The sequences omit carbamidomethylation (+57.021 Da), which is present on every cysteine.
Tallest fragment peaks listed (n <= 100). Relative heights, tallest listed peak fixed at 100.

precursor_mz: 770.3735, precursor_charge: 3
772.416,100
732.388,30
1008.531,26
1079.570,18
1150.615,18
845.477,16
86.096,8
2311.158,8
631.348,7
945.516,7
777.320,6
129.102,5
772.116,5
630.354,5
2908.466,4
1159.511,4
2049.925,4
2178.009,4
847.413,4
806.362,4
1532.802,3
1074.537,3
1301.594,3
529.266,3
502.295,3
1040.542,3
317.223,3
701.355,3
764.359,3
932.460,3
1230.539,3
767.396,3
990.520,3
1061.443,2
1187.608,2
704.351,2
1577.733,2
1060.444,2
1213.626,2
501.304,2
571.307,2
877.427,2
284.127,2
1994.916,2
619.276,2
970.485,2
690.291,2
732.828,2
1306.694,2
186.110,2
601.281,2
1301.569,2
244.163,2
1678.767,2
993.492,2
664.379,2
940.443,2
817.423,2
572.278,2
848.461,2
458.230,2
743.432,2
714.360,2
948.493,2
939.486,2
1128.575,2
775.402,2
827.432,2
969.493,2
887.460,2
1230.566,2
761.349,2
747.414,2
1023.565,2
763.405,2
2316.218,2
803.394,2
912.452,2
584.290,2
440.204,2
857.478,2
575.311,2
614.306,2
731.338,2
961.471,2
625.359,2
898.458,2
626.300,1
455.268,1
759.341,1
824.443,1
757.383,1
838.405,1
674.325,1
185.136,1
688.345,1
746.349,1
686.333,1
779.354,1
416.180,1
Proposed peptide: GDKGM[+15.9949]NASPEGVAAYLTENAGKL
Probability correct: 99%
PTMs: oxidation on M5 | Formula: C97H157N27O36S | Monoisotopic mass: 2308.1005 Da | Mass error: -0.8 ppm | Backbone bonds with an ion: 14 of 22 | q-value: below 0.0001 | Measured neutral mass: 2308.099 Da
Peak identities:
- 732.388: y7
- 1008.531: y9
- 1079.570: y10
- 1150.615: y11
- 845.477: y8
- 86.096: imm(L/I)
- 631.348: y6
- 777.320: b8
- 1159.511: b12
- 2049.925: b21
- 2178.009: b22
- 1532.802: y15
- 502.295: y5
- 317.223: y3
- 764.359: p-H2O(3+)
- 1230.539: b13
- 990.520: y9-H2O
- 1061.443: b11+i
- 1577.733: b16
- 1060.444: b11
- 284.127: b3-NH3
- 690.291: b7
- 732.828: b15(2+)
- 1306.694: y13
- 1301.569: b14
- 1678.767: b17
- 614.306: y6-NH3
- 416.180: TENA internal

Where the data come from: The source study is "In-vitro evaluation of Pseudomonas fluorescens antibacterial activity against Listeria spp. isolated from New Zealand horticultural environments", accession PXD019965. Species sampled: Pseudomonas fluorescens. The sample was digested using trypsin. Mass spectrometer: TripleTOF 6600.